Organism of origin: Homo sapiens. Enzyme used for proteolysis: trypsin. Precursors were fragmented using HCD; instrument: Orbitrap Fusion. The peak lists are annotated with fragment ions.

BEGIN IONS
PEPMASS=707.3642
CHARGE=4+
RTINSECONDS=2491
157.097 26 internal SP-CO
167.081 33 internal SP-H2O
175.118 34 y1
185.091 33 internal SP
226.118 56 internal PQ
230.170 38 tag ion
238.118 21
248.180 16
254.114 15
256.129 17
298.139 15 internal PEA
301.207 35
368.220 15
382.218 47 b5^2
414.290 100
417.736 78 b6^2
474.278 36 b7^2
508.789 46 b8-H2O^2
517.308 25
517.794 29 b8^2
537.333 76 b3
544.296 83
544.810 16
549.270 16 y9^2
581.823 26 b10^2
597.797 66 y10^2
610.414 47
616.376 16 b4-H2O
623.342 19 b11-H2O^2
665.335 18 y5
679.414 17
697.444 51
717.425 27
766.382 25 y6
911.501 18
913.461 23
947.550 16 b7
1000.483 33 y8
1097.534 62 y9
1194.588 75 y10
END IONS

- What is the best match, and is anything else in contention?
  (+229.16)-LGHPEALSAGTGSPQPPSFTYAQQR
Probability: 0.99

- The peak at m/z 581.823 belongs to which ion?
  The peak at m/z 581.823 is assigned to b10^2, which represents the first 10 residues (LGHPEALSAG), charge 2+.

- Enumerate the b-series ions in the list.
  b3, b5, b6, b7, b8 and b10.